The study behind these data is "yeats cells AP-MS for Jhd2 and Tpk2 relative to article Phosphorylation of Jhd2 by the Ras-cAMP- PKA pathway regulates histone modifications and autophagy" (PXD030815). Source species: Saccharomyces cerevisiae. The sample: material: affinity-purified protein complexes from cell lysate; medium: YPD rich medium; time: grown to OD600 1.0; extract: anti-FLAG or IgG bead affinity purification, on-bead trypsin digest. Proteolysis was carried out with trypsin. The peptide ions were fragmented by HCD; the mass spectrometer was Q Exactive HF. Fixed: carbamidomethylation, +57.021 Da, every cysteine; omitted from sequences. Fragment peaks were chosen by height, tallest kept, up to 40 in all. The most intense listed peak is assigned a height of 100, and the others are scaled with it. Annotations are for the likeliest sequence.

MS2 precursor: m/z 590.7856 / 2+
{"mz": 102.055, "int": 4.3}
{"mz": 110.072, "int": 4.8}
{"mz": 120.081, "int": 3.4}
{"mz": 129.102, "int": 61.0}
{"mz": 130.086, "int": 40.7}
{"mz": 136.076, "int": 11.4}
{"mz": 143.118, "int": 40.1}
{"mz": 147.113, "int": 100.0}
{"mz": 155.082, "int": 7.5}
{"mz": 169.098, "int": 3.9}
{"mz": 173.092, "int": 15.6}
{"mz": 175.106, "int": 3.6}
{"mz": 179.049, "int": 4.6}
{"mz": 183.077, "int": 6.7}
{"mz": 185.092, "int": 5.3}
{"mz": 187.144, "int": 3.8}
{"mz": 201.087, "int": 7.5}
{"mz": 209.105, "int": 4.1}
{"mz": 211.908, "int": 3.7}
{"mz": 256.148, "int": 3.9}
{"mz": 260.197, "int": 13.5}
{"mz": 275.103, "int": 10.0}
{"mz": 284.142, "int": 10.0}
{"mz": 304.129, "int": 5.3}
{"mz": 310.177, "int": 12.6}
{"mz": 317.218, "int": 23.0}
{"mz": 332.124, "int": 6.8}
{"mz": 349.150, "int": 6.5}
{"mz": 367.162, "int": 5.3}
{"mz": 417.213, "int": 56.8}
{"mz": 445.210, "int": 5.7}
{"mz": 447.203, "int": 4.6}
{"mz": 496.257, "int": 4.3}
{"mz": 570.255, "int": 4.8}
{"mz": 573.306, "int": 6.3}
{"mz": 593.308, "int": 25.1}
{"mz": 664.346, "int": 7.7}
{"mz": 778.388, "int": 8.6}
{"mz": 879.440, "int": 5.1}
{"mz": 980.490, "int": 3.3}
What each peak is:
147.113: y1
310.177: y2
496.257: y3
593.308: y4
664.346: y5
778.388: y6
879.440: y7
980.490: y8
201.087: b2
129.102: y1-H2O
130.086: y1-NH3
183.077: b2-H2O
570.255: b6-H2O
102.055: a1
173.092: a2
169.098: internal AP
284.142: internal PW
447.203: internal PWY
136.076: Imm-Y
Best candidate: EATTNAPWYK
Conf.: very high, 99%
Mods: none; Matched intensity: 60%; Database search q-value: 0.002; Taxon: Saccharomyces cerevisiae; Peptide ends: one end was not made by the enzyme; Order not shown by the fragments: E1-A2